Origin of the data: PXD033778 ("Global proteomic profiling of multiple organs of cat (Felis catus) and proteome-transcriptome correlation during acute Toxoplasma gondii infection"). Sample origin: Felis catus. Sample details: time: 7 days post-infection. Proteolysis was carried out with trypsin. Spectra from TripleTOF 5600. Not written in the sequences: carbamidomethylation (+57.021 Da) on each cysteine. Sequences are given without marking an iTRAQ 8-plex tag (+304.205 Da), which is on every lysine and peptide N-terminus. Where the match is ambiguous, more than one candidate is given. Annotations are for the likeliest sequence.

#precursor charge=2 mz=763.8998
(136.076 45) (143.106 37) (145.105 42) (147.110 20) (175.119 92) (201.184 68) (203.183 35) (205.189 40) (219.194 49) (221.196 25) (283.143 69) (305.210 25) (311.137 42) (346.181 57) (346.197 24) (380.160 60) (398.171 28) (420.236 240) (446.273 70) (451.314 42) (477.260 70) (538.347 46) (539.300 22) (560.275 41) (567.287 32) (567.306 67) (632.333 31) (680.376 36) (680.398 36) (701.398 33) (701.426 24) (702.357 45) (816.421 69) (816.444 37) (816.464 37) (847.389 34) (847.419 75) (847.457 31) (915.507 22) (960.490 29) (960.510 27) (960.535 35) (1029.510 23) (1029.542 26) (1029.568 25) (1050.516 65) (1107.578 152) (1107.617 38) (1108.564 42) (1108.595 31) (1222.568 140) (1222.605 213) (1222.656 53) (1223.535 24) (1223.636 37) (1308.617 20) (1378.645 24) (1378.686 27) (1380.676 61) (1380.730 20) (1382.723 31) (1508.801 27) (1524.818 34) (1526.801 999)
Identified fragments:
ion	m/z
y1 +R	175.119
y4 +ATV	446.273
y6 +GE	632.333
y8 +SQ	847.419
y9 +L	960.510
y10 +F	1107.578
b1 +D	420.236
b2 +F	567.306
b3 +L	680.398
precursor	1526.801
tag ion	305.210
Best hit: DFLSQGEATVR
How sure: 90%
Monoisotopic mass: 1525.8043 Da
Mass error: -12.6 ppm
Explained intensity: 44%
Bonds covered: 6 of 10
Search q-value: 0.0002
Order not shown by the fragments: S4-Q5, G6-E7, A8-V10